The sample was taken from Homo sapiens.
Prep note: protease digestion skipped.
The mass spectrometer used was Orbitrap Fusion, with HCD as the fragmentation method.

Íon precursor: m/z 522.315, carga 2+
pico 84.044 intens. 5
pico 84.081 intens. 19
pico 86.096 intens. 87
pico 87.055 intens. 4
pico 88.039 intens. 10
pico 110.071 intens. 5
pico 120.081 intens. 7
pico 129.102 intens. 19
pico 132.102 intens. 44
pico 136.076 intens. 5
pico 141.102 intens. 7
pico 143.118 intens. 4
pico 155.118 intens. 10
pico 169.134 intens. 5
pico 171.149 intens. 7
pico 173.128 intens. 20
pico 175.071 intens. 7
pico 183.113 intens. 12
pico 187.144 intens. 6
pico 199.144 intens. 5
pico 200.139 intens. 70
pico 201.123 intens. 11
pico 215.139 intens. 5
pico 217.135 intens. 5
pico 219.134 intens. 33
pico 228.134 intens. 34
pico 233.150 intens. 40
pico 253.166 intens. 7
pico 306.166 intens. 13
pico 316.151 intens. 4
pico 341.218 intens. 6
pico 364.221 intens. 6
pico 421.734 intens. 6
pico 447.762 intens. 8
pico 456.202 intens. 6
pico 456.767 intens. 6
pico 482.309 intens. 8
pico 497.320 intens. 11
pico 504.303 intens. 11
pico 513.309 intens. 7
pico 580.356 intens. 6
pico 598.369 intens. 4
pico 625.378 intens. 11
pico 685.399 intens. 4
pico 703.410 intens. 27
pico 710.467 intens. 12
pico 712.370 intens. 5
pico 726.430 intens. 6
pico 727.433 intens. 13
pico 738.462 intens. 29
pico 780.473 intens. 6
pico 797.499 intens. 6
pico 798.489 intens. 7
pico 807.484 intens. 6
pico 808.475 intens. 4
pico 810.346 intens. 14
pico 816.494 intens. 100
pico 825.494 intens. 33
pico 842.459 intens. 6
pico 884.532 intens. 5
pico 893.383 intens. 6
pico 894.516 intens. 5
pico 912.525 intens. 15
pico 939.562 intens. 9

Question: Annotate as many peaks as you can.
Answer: 132.10 -> y1 +L | 219.13 -> y2 +S | 306.17 -> y3 +S | 703.41 -> y6 +RQL | 816.49 -> y7 +I | 228.13 -> b2 +NI | 341.22 -> b3 +I | 497.32 -> b4 +R | 625.38 -> b5 +Q | 738.46 -> b6 +L | 825.49 -> b7 +S | 912.53 -> b8 +S | 456.77 -> b8++ | 201.12 -> y2-H2O | 685.40 -> y6-H2O | 798.49 -> y7-H2O | 807.48 -> b7-H2O | 808.48 -> b7-NH3 | 894.52 -> b8-H2O | 447.76 -> b8-H2O++ | 87.06 -> a1 | 200.14 -> a2 | 710.47 -> a6 | 797.50 -> a7 | 884.53 -> a8 | 513.31 -> p-H2O++ | 175.07 -> internal SS | 84.04 -> imm Q-NH3 | 86.10 -> imm L/I

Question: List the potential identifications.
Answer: NIIRQLSSL
Match confidence: high

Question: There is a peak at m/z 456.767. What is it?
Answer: Identity of m/z 456.767: b8++ - the first 8 residues (NIIRQLSS), charge 2+.